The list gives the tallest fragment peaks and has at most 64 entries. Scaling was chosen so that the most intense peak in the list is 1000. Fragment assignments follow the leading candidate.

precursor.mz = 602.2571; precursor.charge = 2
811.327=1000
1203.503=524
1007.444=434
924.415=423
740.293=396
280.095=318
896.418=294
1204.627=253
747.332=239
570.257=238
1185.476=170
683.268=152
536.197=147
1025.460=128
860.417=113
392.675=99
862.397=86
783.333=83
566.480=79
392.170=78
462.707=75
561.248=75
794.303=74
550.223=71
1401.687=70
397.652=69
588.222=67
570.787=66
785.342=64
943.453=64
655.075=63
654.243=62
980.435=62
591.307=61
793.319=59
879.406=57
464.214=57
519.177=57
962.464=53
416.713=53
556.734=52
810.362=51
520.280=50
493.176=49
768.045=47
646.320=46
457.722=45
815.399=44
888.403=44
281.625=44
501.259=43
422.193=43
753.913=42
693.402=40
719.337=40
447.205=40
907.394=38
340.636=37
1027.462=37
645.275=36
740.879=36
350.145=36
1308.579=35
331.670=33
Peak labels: 811.327 -> b7, 1203.503 -> parent, 1007.444 -> b9-H2O, 924.415 -> b8, 740.293 -> b6, 280.095 -> y2, 896.418 -> a8, 747.332 -> b7-CH4SO, 570.257 -> parent-CH4SO++, 683.268 -> b5, 536.197 -> b4, 1025.460 -> b9, 860.417 -> b8-CH4SO, 783.333 -> a7, 462.707 -> b8++, 794.303 -> b7-NH3, 397.652 -> b7-NH3++, 793.319 -> b7-H2O, 464.214 -> y4, 519.177 -> b4-NH3, 888.403 -> y8-CH4SO, 907.394 -> b8-NH3
Sequence: NHM(+15.99)HFGAITC(+57.02) (0.95)
Formula: C50H74N16O15S2
Matched intensity: 66%
Backbone bonds with an ion: 6 of 9
Measured neutral mass: 1202.500 Da
Residues the ladder does not order: N1-H4

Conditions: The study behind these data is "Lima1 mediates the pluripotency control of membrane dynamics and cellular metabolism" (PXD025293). The biological source of the sample is Mus musculus. Proximity-biotinylated lysates (1 mg) digested with LysC/trypsin; biotinylated peptides enriched with anti-biotin antibody beads; C18 Stage tips; nanoElute C18 90 min gradient; timsTOF Pro positive mode PASEF. Experimental condition: treatment: proximity-dependent biotinylation of Lima1 interactors; extract: anti-biotin antibody enrichment of biotinylated peptides. The protease here was trypsin. Recorded on timsTOF Pro. These are deconvoluted peaks, so an ion of higher charge, the precursor included, can appear at its 1+ m/z.